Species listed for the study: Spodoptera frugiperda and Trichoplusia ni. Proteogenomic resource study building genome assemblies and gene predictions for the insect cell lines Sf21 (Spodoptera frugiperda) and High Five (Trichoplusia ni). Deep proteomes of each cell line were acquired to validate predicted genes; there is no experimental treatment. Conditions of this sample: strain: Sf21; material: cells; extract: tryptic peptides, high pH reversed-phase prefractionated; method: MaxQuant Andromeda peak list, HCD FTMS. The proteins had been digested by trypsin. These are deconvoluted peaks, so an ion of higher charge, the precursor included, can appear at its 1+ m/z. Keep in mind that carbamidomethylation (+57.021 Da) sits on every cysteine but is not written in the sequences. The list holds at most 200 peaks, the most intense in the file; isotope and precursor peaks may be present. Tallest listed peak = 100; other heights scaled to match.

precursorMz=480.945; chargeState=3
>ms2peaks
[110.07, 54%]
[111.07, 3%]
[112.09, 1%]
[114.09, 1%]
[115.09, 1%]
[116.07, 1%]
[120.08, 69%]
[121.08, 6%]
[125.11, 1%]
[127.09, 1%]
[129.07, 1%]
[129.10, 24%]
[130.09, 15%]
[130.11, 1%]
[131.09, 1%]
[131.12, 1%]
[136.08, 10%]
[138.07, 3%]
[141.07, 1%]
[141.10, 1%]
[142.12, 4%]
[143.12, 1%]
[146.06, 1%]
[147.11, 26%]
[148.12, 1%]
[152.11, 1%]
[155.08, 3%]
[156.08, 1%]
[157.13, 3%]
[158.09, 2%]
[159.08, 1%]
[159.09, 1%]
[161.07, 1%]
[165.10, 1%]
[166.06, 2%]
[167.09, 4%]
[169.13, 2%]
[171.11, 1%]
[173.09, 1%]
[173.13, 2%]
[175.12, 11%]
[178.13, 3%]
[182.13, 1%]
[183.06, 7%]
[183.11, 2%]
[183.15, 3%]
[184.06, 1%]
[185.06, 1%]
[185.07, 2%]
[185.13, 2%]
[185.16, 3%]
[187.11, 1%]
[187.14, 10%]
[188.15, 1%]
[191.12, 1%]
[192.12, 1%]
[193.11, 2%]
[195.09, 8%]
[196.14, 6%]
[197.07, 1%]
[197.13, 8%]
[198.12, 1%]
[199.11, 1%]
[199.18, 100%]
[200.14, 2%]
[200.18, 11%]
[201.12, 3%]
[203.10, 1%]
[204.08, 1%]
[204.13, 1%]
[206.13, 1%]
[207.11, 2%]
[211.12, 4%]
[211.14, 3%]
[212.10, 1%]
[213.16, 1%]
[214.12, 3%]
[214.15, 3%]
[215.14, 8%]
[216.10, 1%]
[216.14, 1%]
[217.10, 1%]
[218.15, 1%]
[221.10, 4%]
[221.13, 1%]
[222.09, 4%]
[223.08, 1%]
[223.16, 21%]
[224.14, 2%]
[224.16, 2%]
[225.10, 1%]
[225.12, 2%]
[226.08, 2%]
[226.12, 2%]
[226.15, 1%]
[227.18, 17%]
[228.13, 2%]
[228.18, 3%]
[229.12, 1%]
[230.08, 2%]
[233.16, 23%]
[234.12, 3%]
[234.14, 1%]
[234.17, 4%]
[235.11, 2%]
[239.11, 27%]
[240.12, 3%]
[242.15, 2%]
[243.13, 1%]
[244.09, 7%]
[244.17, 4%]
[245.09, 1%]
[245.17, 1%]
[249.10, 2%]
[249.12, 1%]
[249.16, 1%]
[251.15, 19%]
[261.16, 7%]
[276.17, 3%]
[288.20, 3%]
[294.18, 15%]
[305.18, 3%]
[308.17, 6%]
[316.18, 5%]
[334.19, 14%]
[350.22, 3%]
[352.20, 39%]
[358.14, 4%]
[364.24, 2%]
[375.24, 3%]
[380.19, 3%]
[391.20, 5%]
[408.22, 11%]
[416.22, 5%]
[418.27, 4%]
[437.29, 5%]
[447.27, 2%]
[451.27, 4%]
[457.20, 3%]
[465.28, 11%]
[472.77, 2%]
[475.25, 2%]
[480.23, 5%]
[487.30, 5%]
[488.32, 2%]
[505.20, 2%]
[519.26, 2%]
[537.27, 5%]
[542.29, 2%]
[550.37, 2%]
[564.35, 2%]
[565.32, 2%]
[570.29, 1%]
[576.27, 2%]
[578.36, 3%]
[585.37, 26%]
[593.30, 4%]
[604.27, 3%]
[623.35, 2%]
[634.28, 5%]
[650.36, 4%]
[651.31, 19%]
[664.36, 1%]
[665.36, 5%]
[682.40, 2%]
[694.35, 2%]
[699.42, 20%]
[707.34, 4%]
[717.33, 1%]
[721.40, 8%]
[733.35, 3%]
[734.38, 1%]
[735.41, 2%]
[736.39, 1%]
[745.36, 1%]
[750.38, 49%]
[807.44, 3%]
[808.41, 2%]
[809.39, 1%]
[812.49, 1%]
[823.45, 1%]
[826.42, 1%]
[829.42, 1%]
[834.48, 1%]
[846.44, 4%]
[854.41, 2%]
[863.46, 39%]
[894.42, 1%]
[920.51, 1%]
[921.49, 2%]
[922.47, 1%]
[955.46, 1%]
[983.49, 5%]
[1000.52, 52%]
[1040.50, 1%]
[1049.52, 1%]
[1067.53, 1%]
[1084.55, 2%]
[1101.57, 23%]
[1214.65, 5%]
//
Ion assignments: 147.11 (y(1)), 294.18 (y(2)), 408.22 (y(3)), 537.27 (y(4)), 651.31 (y(5)), 750.38 (y(6)), 863.46 (y(7)), 1000.52 (y(8)), 1101.57 (y(9)), 1214.65 (y(10)), 227.18 (b(2)), 578.36 (b(5)), 129.10 (y(1)-H2O), 130.09 (y(1)-NH3), 276.17 (y(2)-H2O), 391.20 (y(3)-NH3), 519.26 (y(4)-H2O), 634.28 (y(5)-NH3), 733.35 (y(6)-NH3), 846.44 (y(7)-NH3), 983.49 (y(8)-NH3), 1084.55 (y(9)-NH3), 565.32 (b(10)-H2O(2+)), 199.18 (a(2)), 550.37 (a(5)), 185.16 (internal IV-CO), 187.14 (internal IT-CO), 197.13 (internal IT-H2O), 211.12 (internal TH-CO), 213.16 (internal IV), 214.12 (internal VN), 215.14 (internal IT), 216.10 (internal NE-CO), 221.10 (internal TH-H2O), 223.16 (internal HI-CO), 226.08 (internal NE-H2O), 239.11 (internal TH), 244.09 (internal NE), 251.15 (internal HI), 334.19 (internal ITH-H2O), 350.22 (internal HIV), 352.20 (internal ITH), 358.14 (internal NEN), 451.27 (internal THIV), 457.20 (internal VNEN), 465.28 (internal IITH), 505.20 (internal NENF), 110.07 (Imm-H), 120.08 (Imm-F), 111.07 (Imm-H iso1), 121.08 (Imm-F iso1), 130.11 (y(1)-H2O iso1), 131.09 (y(1)-NH3 iso1), 148.12 (y(1) iso1), 188.15 (internal IT-CO iso1), 200.18 (a(2) iso1), 224.16 (internal HI-CO iso1), 228.18 (b(2) iso1), 240.12 (internal TH iso1), 245.09 (internal NE iso1)
Interpretation: LIITHIVNENFK
ID confidence: 99%
Could also be: n/a
Modifications: none; Elemental formula: C67H109N17O18; Explained intensity: 68%; Bond coverage: 10 of 11; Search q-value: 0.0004; Precursor neutral mass: 1439.813 Da; Stretches of unproven order: none